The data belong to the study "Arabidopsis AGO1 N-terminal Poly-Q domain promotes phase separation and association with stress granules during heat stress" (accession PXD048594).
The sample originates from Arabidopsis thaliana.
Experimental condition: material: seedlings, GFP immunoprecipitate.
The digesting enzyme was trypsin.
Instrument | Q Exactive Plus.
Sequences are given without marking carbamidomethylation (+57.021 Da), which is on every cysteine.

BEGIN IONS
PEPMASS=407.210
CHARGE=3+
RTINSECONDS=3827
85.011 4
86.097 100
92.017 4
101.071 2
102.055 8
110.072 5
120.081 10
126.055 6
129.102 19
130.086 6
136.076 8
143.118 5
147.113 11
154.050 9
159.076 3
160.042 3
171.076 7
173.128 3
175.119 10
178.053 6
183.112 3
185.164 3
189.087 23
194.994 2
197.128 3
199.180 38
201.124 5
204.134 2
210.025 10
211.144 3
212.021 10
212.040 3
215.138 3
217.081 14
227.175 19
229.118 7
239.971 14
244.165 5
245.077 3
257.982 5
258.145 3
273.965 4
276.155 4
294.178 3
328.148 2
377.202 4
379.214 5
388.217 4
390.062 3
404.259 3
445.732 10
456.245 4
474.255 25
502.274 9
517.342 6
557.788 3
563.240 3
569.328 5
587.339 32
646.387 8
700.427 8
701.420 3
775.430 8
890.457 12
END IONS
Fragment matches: y1 +K at 147.113; y3 +RT at 404.259; y4 +L at 517.342; y5 +E at 646.387; y6 +E at 775.430; y6++ at 388.217; y7 +D at 890.457; y7++ at 445.732; y8++ +L at 502.274; b2 +SE at 217.081; y1-H2O at 129.102; y1-NH3 at 130.086; y6-H2O++ at 379.214; y9-H2O++ at 557.788; a2 at 189.087; imm. L/I at 86.097; imm. E at 102.055
Peptide candidates:
  SELDEELRTK - secure, 99%
Modified residues: none | Molecular formula: C50H86N14O21 | Share of listed intensity explained: 43% | Bond coverage: 7 of 9 | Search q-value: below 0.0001 | Measured neutral mass: 1218.608 Da | Order not fixed by the main ion series: S1-E2, R8-T9